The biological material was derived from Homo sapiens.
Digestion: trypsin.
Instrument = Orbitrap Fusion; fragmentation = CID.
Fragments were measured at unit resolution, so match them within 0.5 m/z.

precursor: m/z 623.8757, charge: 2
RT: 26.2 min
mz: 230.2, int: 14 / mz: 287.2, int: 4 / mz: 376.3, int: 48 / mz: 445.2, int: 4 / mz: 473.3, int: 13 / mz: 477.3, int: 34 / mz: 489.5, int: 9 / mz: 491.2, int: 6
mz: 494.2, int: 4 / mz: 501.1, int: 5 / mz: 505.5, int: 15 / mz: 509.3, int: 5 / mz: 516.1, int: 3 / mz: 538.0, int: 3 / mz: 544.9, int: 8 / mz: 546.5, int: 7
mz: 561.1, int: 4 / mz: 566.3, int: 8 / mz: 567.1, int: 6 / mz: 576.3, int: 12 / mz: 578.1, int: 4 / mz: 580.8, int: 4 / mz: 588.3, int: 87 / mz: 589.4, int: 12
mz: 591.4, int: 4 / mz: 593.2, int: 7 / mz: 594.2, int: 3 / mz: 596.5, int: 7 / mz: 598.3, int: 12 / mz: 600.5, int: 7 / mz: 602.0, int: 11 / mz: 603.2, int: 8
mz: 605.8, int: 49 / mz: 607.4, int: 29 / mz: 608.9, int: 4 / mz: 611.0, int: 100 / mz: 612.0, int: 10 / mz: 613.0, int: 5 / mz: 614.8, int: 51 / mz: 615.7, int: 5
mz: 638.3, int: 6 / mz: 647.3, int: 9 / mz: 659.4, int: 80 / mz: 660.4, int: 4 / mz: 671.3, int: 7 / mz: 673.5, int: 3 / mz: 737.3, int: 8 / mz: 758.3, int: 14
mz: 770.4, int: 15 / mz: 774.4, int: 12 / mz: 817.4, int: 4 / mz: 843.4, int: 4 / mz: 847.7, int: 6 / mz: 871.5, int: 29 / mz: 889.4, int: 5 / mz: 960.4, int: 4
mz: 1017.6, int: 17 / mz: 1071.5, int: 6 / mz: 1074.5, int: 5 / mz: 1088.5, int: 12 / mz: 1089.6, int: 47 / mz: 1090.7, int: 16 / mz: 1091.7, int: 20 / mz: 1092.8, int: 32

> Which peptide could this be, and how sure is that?
1. [+229.1629]-GGEDK[+42.0106]LK[+229.1629]: 95%

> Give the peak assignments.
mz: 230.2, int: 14 [none] / mz: 287.2, int: 4 [b1] / mz: 376.3, int: 48 [y1] / mz: 445.2, int: 4 [a3] / mz: 473.3, int: 13 [b3] / mz: 477.3, int: 34 [none] / mz: 489.5, int: 9 [y2] / mz: 491.2, int: 6 [none]
mz: 494.2, int: 4 [none] / mz: 501.1, int: 5 [none] / mz: 505.5, int: 15 [none] / mz: 509.3, int: 5 [none] / mz: 516.1, int: 3 [none] / mz: 538.0, int: 3 [none] / mz: 544.9, int: 8 [none] / mz: 546.5, int: 7 [none]
mz: 561.1, int: 4 [none] / mz: 566.3, int: 8 [none] / mz: 567.1, int: 6 [none] / mz: 576.3, int: 12 [none] / mz: 578.1, int: 4 [none] / mz: 580.8, int: 4 [none] / mz: 588.3, int: 87 [b4] / mz: 589.4, int: 12 [b4 isotope]
mz: 591.4, int: 4 [none] / mz: 593.2, int: 7 [none] / mz: 594.2, int: 3 [none] / mz: 596.5, int: 7 [none] / mz: 598.3, int: 12 [none] / mz: 600.5, int: 7 [none] / mz: 602.0, int: 11 [none] / mz: 603.2, int: 8 [none]
mz: 605.8, int: 49 [none] / mz: 607.4, int: 29 [none] / mz: 608.9, int: 4 [none] / mz: 611.0, int: 100 [none] / mz: 612.0, int: 10 [none] / mz: 613.0, int: 5 [none] / mz: 614.8, int: 51 [parent-H2O++] / mz: 615.7, int: 5 [none]
mz: 638.3, int: 6 [none] / mz: 647.3, int: 9 [none] / mz: 659.4, int: 80 [y3] / mz: 660.4, int: 4 [y3 isotope] / mz: 671.3, int: 7 [none] / mz: 673.5, int: 3 [none] / mz: 737.3, int: 8 [none] / mz: 758.3, int: 14 [b5]
mz: 770.4, int: 15 [none] / mz: 774.4, int: 12 [y4] / mz: 817.4, int: 4 [none] / mz: 843.4, int: 4 [none] / mz: 847.7, int: 6 [none] / mz: 871.5, int: 29 [b6] / mz: 889.4, int: 5 [none] / mz: 960.4, int: 4 [y6]
mz: 1017.6, int: 17 [none] / mz: 1071.5, int: 6 [none] / mz: 1074.5, int: 5 [none] / mz: 1088.5, int: 12 [none] / mz: 1089.6, int: 47 [none] / mz: 1090.7, int: 16 [none] / mz: 1091.7, int: 20 [none] / mz: 1092.8, int: 32 [none]